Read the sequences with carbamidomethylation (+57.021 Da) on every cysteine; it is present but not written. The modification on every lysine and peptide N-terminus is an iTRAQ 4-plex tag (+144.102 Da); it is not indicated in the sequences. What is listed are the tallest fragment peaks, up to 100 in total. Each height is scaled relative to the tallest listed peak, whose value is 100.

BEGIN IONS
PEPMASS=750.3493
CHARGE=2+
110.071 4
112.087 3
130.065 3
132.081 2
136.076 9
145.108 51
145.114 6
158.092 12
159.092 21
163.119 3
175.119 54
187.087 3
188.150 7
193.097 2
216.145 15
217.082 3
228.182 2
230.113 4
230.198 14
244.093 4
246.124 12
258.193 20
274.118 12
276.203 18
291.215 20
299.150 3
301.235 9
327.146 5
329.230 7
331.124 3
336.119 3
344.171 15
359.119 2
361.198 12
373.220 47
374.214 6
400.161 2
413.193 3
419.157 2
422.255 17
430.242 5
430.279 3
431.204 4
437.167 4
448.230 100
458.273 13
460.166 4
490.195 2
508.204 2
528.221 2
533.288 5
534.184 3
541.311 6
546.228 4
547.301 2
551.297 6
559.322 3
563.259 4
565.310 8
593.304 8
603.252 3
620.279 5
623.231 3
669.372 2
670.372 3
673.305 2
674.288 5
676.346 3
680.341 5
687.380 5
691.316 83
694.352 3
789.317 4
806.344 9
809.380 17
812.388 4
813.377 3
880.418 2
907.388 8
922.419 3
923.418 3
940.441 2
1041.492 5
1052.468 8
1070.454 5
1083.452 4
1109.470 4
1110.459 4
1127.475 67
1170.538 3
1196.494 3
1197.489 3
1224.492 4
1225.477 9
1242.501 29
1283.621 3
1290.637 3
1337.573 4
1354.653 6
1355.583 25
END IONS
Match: LN(deam)GYTDAGDSWR
Estimated confidence: very high, 99%
Chemical formula: C62[13C]3H94N17[15N]O23
Calculated mass: 1498.6810 Da
Protein match: Angiotensin-converting enzyme (Ace, P09470)
Position in protein: 820-831
Measured neutral mass: 1498.684 Da
Fragment assignments:
- y(3), 448.230
- y(6), 691.316
- y(10), 1127.475
- y(1), 175.119
- whole tag, 145.108
- b(2), 373.220
- y(11), 1242.501
- Imm-W, 159.092
- b(1), 258.193
- b(6), 809.380
- y(2)-NH3, 344.171
- a(1), 230.198
- int. SW, 274.118
- y(1)-NH3, 158.092
- y(2), 361.198
- int. SW-CO, 246.124
- Imm-Y, 136.076
- y(11)-NH3, 1225.477
- y(7), 806.344
- y(8), 907.388
- a(4), 565.310
- b(9), 1052.468
- b(4), 593.304
- y(9), 1070.454
- b(3), 430.242
- y(5), 620.279
- y(6)-NH3, 674.288
- y(10)-H2O, 1109.470
- y(3)-NH3, 431.204
- y(10)-NH3, 1110.459
- y(11)-H2O, 1224.492
- int. N(deam)GYT, 437.167
- y(4), 563.259
- y(4)-NH3, 546.228
- int. DAG, 244.093
- y(7)-NH3, 789.317
- y(5)-NH3, 603.252
- Imm-R-NH3, 112.087
- int. AGDS, 331.124
- b(5)-H2O, 676.346
- int. TD, 217.082
- b(5), 694.352
- int. N(deam)GY, 336.119
- y(6)-H2O, 673.305
- int. DAGD, 359.119
- b(7), 880.418

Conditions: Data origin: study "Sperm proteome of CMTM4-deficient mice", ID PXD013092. Sample: Mus musculus. Sample conditions: material: sperm; itraq mix: Cmtm4 knockout and wild type. The proteins were cleaved with trypsin. The instrument was Q Exactive.